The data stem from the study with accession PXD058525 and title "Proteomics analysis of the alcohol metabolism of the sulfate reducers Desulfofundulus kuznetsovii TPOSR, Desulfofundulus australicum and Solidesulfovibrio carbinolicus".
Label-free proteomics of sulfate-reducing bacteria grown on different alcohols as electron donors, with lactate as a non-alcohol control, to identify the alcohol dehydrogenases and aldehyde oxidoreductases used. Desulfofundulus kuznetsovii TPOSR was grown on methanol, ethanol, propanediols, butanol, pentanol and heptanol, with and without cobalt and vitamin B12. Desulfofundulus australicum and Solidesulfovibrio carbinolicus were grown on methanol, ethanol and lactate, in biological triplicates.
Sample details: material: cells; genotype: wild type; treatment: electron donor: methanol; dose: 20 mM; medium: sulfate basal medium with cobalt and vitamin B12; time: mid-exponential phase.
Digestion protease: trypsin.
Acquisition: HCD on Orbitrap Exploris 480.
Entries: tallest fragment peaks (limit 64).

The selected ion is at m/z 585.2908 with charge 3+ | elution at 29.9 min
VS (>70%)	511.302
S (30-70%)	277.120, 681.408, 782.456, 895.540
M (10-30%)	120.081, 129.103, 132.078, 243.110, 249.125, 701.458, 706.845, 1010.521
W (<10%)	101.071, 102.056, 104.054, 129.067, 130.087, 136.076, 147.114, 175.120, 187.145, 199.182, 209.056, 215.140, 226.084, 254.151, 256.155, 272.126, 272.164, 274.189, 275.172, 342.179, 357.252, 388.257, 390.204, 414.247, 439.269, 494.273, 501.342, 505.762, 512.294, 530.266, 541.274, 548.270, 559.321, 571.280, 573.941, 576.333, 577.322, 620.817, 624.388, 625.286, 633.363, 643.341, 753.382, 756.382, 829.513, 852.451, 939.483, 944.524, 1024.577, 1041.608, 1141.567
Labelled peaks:
147.114,y1
625.286,y5
753.382,y6
852.451,y7
939.483,y8
1010.521,y9
505.762,y9^2+
1141.567,y10
571.280,y10^2+
620.817,y11^2+
706.845,y13^2+
756.382,y14^2+
243.110,b2
342.179,b3
129.103,y1-H2O
130.087,y1-NH3
226.084,b2-NH3
101.071,immonium Q
102.056,immonium E
104.054,immonium M
136.076,immonium Y
Best hit: NQVGDVMASVKDAYEK (prob. 99%)
Formula: C74H120N20O27S
Calculated mass: 1752.8352 Da
Precursor error: +8.7 ppm
Intensity explained: 23%
Bonds covered: 10 of 15
From protein: DRTGG domain-containing protein (C3Y92_14175, A0A4P6HNG3)